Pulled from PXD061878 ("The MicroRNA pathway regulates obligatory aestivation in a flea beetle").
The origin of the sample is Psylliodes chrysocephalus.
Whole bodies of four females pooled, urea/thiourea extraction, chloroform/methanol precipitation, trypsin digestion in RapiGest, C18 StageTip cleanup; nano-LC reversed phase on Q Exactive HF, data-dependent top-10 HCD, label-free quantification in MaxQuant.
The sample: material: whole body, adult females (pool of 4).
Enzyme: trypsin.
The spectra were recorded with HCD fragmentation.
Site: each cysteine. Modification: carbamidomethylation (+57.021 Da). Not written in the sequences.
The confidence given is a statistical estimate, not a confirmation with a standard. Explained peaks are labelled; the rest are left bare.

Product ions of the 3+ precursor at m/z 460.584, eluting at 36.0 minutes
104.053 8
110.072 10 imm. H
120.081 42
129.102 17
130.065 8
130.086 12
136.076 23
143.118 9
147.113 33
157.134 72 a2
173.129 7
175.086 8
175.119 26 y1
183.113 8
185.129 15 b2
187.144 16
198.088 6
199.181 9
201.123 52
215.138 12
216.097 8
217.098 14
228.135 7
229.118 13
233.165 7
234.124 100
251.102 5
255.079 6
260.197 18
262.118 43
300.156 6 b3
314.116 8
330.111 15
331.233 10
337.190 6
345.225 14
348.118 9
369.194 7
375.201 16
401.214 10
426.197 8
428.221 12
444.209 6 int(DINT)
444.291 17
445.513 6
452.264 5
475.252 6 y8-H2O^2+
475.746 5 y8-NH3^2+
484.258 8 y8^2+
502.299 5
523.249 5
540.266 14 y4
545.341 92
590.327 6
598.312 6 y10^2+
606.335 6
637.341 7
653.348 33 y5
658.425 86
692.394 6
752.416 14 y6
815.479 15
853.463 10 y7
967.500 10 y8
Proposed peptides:
1. AIDINTVLNNHR	0.99
Modifications: none; Elemental formula: C58H98N20O19; Calculated mass: 1378.7317 Da; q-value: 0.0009